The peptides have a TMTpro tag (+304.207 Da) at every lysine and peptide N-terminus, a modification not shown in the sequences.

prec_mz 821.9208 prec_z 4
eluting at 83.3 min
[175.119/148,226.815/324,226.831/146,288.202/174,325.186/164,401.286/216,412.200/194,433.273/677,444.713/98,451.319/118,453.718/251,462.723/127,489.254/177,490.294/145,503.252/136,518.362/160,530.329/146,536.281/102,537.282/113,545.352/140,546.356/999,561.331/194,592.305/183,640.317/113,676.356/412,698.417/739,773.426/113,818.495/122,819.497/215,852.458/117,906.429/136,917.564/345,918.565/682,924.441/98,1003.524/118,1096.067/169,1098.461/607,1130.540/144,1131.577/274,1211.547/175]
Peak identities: 175.119 y1, 433.273 b2, 490.294 b3, 503.252 y5-H2O, 561.331 b4, 592.305 y6, 676.356 b5, 852.458 y8, 906.429 b7-H2O, 924.441 b7, 1003.524 y15++, 1096.067 y17++, 1130.540 y10, 1131.577 y18++
Peptide: GAGADM[Oxidation]TVANATNKEVYDFLATASSR (0.90)
PTMs: oxidation on M6 | Formula: C128[13C]14H228N34[15N]4O48S | Monoisotopic mass: 3283.6640 Da | Intensity explained: 30% | Backbone bonds with an ion: 12 of 25 | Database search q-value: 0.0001 | Taxon: Bdellovibrio bacteriovorus | Observed mass: 3283.654 Da | Order taken from the database: G1-A2, M6-T7, N10-A11, T12-V16, Y17-D18, F19-L20, A21-S25

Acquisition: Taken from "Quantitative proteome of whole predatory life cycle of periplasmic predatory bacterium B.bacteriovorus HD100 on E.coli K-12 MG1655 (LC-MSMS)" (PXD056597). The biological material was derived from Bdellovibrio bacteriovorus HD100. Experimental condition: strain: HD100 and K-12 MG1655; material: cell pellet; genotype: wild type; medium: Ca/HEPES buffer. Digestion: trypsin. The spectra were recorded on Orbitrap Fusion Lumos.